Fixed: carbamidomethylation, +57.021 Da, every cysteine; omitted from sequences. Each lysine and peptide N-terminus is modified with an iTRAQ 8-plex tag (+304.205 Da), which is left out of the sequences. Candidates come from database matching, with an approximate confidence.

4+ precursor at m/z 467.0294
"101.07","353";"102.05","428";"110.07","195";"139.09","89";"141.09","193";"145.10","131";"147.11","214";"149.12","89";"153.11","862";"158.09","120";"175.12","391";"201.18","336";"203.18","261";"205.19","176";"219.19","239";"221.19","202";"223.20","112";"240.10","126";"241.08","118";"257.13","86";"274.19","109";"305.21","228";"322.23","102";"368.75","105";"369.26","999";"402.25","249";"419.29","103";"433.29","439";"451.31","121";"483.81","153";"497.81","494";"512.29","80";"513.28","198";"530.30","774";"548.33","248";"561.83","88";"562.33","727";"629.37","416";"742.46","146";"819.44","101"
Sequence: KQEELVQQVR (firm)
Modified residues: only the fixed ones
Elemental formula: C67[13C]14H141N23[15N]2O24
Calculated mass: 1864.0992 Da
Precursor error: -5.7 ppm
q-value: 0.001
Fragment ions:
immonium Q: 101.07
immonium E: 102.05
y1-17: 158.09
y1: 175.12
int(QQ): 257.13
y2: 274.19
b1^2: 369.26
y3: 402.25
b2^2: 433.29
b3^2: 497.81
y4-18: 512.29
y4-17: 513.28
y4: 530.30
b4^2: 562.33
y5: 629.37
y6: 742.46

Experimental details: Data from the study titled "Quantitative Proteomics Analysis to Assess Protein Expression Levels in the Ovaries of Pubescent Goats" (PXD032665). Sample: Capra hircus. Sample details: strain: Anhui white goat; material: ovary; itraq mix: prepubertal and pubertal ovaries. Cleavage enzyme: trypsin. Source instrument: Q Exactive HF.